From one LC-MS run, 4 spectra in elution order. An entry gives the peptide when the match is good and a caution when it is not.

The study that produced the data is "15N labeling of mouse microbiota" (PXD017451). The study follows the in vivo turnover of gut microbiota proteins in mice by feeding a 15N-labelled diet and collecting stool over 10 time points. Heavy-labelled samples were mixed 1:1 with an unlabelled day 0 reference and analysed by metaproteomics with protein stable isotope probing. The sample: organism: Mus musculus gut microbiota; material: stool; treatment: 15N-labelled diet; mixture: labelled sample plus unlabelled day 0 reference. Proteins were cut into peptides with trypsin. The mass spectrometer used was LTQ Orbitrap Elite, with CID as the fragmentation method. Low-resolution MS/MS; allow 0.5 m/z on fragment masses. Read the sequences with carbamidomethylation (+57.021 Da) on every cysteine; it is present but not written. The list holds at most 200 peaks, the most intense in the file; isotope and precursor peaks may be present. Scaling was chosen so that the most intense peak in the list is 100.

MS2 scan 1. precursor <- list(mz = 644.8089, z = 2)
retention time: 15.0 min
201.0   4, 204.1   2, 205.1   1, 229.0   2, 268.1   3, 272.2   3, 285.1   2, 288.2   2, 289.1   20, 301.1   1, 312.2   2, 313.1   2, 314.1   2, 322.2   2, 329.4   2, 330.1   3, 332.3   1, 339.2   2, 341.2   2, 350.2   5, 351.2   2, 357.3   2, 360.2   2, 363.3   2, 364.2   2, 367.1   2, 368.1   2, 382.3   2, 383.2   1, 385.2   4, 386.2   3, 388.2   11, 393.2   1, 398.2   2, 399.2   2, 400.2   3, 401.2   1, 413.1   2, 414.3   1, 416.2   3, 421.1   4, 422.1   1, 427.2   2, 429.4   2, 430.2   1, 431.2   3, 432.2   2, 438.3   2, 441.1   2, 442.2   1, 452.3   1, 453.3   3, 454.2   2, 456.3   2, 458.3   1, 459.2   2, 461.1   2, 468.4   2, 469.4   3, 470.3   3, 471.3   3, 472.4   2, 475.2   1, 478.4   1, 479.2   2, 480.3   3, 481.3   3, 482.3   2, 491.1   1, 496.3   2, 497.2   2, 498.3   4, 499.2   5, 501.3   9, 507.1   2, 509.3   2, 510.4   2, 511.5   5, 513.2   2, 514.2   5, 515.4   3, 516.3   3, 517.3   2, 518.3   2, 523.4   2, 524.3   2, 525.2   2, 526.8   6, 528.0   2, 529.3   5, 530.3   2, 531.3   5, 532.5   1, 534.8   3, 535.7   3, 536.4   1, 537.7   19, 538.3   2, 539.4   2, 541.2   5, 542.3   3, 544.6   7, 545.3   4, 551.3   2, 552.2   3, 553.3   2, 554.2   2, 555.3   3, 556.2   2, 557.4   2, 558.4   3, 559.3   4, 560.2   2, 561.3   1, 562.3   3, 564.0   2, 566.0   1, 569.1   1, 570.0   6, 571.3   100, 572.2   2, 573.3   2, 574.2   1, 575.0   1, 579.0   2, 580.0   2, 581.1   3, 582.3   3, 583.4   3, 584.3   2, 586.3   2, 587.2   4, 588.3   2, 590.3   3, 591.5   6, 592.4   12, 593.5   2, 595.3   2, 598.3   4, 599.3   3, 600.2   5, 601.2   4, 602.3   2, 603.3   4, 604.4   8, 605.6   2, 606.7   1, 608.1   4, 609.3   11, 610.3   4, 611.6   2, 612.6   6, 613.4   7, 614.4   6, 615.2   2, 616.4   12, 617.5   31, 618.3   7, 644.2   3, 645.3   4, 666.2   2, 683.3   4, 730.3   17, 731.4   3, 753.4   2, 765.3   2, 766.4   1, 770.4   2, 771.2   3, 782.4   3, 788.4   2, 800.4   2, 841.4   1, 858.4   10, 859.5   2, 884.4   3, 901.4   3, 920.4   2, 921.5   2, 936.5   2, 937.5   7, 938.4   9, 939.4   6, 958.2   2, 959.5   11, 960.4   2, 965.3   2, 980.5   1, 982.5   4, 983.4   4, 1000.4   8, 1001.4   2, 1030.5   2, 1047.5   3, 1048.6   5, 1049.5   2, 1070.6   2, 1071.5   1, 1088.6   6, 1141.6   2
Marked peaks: b2 at 201.0, y3 at 289.1, b3 at 330.1, y4 at 388.2, b4 at 431.2, y5 at 501.3, b5-H2O at 541.2, b5 at 559.3, b5 13C at 560.2, y6-H2O at 598.3, y11(2+) at 609.3, y6 at 616.4, y7 at 730.3, y7 13C at 731.4, b7-NH3 at 771.2, b7 at 788.4, y8 at 858.4, y8 13C at 859.5, b8 at 901.4, y9 at 959.5, y9 13C at 960.4, b9-H2O at 982.5, b9-NH3 at 983.4, b9 at 1000.4, b9 13C at 1001.4, y10 at 1088.6
Ranking:
1) AEETQNDLVGGR [firm]
Chemical formula: C51H85N17O22 | Precursor error: -1.8 ppm | Order not shown by the fragments: G10-R12

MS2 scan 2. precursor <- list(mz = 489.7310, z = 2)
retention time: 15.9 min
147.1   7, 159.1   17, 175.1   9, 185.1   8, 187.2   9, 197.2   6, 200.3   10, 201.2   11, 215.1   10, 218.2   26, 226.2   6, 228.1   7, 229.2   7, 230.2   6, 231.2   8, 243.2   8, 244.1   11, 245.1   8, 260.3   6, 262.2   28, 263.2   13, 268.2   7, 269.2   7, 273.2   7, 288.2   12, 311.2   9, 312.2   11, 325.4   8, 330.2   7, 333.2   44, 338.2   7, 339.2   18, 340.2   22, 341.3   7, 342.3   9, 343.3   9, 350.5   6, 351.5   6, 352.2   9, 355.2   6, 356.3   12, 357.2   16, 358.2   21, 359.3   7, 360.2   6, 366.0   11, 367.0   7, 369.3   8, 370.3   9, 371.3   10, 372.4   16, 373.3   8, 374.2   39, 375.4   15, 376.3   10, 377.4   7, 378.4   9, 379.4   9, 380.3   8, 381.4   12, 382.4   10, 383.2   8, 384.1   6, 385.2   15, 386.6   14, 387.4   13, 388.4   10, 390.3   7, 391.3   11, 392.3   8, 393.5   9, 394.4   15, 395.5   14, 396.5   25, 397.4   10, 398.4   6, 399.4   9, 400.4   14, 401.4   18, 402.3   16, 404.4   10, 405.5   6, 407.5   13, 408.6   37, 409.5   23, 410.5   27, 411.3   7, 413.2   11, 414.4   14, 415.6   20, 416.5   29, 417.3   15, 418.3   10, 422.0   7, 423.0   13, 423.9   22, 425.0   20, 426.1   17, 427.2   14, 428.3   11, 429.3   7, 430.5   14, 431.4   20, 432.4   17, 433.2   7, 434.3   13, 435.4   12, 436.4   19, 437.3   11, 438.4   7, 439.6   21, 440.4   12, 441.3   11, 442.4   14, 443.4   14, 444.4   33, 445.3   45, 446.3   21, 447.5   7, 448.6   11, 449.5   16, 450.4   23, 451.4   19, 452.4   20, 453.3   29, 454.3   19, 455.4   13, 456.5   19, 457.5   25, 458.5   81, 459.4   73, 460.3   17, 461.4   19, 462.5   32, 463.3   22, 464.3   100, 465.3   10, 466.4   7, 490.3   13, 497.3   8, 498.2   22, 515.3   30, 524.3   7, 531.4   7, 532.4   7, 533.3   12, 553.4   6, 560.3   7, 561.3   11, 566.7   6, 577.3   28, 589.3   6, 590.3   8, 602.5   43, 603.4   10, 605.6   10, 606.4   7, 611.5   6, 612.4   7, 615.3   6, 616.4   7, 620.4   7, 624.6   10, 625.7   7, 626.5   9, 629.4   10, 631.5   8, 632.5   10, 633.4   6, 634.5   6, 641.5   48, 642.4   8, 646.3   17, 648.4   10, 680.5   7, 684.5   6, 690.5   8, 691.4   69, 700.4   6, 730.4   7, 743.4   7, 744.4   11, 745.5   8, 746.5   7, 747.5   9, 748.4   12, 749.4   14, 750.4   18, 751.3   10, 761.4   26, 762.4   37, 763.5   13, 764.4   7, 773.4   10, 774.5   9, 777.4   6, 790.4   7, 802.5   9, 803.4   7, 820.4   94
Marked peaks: y1 at 147.1, y2 at 218.2, b3 at 288.2, y3 at 333.2, y4 at 464.3, y4 13C at 465.3, b5-NH3 at 498.2, b5 at 515.3, y5-NH3 at 560.3, y5 at 577.3, b6 at 646.3, y6 at 691.4, b7-H2O at 743.4, b7 at 761.4, y7 at 762.4, y7 13C at 763.5
Ranking:
1) N(+0.98)TANIMDAK [firm]
Chemical formula: C39H67N11O16S | Precursor error: -1.4 ppm | Order not shown by the fragments: N1-T2

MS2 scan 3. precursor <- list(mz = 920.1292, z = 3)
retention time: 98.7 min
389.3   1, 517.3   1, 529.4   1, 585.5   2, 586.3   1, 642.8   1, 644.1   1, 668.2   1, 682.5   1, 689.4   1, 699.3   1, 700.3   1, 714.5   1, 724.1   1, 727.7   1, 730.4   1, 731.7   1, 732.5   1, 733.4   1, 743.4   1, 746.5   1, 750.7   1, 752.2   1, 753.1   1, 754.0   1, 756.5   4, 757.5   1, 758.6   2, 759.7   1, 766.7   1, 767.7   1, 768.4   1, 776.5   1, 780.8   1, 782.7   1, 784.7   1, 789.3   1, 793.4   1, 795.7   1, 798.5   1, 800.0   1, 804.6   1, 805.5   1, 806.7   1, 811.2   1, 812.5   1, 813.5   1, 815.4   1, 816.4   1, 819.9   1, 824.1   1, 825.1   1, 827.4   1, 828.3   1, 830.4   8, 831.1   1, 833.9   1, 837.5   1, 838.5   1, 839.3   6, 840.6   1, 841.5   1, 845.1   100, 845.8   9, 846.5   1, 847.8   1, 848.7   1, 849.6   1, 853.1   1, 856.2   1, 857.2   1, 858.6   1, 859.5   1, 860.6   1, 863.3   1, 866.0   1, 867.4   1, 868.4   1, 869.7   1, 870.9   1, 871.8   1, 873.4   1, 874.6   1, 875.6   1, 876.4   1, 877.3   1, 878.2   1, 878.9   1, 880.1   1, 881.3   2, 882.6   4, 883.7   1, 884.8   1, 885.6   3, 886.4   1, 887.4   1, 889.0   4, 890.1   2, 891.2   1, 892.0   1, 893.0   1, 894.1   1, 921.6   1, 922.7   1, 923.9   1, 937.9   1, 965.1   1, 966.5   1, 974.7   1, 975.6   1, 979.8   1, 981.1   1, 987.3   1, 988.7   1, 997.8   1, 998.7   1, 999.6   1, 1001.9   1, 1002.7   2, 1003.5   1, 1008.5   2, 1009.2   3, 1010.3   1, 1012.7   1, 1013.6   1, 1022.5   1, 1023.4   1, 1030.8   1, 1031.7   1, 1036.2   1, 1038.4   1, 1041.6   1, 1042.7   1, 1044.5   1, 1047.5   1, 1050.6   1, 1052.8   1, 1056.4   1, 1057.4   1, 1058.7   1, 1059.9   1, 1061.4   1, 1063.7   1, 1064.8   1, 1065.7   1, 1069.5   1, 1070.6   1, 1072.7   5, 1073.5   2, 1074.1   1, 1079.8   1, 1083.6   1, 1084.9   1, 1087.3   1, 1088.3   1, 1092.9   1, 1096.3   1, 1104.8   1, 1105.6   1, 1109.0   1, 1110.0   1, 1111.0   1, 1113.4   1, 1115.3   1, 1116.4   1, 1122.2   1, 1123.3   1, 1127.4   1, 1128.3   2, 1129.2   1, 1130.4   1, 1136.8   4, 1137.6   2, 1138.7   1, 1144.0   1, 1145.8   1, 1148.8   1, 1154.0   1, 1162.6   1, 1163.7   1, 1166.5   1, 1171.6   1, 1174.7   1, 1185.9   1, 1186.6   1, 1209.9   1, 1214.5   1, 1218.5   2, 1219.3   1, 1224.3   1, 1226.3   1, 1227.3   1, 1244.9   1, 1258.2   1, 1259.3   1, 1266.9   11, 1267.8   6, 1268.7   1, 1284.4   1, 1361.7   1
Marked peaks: y7 at 756.5, y7 13C at 757.5, b14(2+) at 845.1, b15(2+) at 881.3, y8 at 885.6, y8 13C at 886.4, y19(2+) at 1072.7, y20(2+) at 1136.8, y22(2+) at 1266.9
Ranking:
1) ILPYQQGDFEALYEALEGNPVTIR with a sodium ion in place of a proton (+21.982 Da); the site is not settled [tentative]

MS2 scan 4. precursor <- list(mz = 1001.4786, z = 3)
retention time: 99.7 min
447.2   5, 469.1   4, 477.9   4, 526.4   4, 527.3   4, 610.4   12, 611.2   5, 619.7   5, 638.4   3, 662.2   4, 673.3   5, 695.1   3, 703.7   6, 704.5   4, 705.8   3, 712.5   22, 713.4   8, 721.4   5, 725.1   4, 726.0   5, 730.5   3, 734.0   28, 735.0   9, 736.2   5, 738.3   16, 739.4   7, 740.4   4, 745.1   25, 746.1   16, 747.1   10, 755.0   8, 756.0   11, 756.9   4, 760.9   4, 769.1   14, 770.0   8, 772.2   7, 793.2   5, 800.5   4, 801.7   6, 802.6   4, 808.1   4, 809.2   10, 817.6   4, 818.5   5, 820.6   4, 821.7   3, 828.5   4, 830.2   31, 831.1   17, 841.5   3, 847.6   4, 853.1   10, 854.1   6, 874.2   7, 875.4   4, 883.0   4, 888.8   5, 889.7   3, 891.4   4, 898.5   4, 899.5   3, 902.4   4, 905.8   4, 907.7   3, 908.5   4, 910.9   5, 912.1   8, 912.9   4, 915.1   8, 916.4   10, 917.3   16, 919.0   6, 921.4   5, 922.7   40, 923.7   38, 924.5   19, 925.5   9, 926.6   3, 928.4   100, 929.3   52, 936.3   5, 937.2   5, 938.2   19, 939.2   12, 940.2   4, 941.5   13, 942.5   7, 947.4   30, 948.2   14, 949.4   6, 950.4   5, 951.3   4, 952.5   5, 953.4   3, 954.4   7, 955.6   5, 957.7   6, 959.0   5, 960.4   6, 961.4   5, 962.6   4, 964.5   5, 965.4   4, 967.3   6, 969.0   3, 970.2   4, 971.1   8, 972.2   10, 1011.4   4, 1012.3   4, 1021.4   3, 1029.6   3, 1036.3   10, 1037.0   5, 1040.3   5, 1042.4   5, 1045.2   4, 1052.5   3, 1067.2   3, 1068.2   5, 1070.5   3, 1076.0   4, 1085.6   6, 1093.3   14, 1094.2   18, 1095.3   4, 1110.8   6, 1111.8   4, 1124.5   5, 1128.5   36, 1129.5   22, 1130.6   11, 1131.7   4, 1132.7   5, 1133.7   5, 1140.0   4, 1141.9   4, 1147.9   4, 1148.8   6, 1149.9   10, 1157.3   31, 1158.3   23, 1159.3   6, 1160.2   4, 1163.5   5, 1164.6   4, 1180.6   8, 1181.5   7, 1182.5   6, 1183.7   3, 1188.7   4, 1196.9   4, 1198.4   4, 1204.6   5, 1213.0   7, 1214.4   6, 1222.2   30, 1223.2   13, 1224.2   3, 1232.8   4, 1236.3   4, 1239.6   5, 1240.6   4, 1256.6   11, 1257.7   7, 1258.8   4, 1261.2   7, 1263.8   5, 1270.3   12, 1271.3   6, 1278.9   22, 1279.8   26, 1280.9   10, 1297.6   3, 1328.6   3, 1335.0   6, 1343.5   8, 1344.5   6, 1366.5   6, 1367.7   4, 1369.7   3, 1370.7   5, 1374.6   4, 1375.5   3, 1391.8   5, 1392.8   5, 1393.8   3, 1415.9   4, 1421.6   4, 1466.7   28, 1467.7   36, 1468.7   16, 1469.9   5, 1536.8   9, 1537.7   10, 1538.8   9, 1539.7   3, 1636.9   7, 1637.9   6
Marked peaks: -
Ranking: unidentified